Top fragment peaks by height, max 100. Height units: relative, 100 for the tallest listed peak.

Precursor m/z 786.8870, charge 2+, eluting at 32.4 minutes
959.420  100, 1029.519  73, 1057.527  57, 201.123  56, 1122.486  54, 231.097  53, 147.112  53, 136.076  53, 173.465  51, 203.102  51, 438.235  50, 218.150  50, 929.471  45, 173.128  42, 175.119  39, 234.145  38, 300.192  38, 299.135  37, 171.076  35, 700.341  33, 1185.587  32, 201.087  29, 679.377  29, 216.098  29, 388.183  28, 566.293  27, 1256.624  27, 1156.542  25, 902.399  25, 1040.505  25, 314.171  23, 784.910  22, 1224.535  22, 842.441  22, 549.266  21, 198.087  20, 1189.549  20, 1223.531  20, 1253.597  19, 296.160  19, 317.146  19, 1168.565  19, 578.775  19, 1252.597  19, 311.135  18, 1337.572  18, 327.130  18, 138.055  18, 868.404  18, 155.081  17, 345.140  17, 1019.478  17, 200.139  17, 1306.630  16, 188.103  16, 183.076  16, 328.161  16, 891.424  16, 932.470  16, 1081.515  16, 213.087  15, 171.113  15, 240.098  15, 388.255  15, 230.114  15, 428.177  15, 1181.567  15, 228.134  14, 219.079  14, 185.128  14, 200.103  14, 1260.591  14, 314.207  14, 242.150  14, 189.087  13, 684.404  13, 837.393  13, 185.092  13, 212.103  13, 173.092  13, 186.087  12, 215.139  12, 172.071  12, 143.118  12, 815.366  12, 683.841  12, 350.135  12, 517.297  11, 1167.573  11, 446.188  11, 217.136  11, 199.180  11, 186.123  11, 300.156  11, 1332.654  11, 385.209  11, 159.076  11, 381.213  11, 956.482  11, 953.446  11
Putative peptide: STQAQQSYLQGFSK, confident, 99%
Elemental formula: C68H105N19O24 | Theoretical neutral mass: 1571.7580 Da | Precursor mass error: +0.9 ppm | Backbone bonds with an ion: 12 of 13 | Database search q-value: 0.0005 | Termini: one end was not made by the enzyme
Annotation: 136.08 (imm(Y)) | 147.11 (y1) | 171.08 (b2-H2O) | 189.09 (b2) | 234.15 (y2) | 299.14 (b3-H2O) | 317.15 (b3) | 328.16 (int QAQ) | 381.21 (y3) | 388.18 (b4) | 438.24 (y4) | 549.27 (y5-NH3) | 566.29 (y5) | 679.38 (y6) | 683.84 (y12-H2O²⁺) | 842.44 (y7) | 929.47 (y8) | 1040.51 (y9-NH3) | 1057.53 (y9) | 1167.57 (y10-H2O) | 1168.57 (y10-NH3) | 1185.59 (y10) | 1256.62 (y11)

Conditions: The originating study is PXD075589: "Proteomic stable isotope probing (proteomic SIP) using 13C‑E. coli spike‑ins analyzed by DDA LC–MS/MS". The sample: organism: mouse gut microbiome with Escherichia coli spike-in; material: feces peptides spiked with E. coli peptides; treatment: 13C-labeled E. coli peptide spike-in; dose: 2 atom% 13C. Enzymatic digestion was performed using trypsin. MS instrument: Orbitrap Fusion | fragmentation: HCD.